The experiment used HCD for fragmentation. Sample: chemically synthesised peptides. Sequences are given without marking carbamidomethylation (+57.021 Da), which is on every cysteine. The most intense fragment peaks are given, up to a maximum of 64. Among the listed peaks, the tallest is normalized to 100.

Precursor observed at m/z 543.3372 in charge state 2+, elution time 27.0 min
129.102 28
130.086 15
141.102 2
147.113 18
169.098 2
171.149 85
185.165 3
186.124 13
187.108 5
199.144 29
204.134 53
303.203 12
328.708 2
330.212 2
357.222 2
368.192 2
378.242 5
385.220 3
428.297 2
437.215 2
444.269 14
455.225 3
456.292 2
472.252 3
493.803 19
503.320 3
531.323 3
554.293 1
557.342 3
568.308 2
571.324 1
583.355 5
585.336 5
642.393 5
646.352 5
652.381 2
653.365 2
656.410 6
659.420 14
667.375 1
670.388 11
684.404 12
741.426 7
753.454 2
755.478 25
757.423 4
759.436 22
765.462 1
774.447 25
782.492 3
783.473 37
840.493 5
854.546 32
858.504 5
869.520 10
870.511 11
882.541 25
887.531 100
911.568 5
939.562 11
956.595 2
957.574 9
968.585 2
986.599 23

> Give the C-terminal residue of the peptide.
Residue: lysine (K).

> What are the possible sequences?
VVIDRSLVGK
Conf.: confident
Alternatives: n/a

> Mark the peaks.
y1-H2O 129.102; y1-NH3 130.086; y1 147.113; a2 171.149; y2-H2O 186.124; y2-NH3 187.108; b2 199.144; y2 204.134; y3 303.203; y6++ 330.212; internal-RSL 357.222; internal-IDR 385.220; y8++ 444.269; internal-RSLV 456.292; internal-IDRS 472.252; y9++ 493.803; y5 503.320; b5 583.355; y6-NH3 642.393; b6-H2O 652.381; b6-NH3 653.365; y6 659.420; b6 670.388; a7 755.478; y7-NH3 757.423; b7-H2O 765.462; y7 774.447; b7 783.473; a8 854.546; y8-H2O 869.520; y8-NH3 870.511; b8 882.541; y8 887.531; a9 911.568; b9 939.562; y9-H2O 968.585; y9 986.599

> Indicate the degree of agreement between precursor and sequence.
Calculated m/z: 543.3375; error: -0.5 ppm.

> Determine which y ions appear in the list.
y1, y2, y3, y5, y6, y7, y8 and y9.

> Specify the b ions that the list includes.
b2, b5, b6, b7, b8 and b9.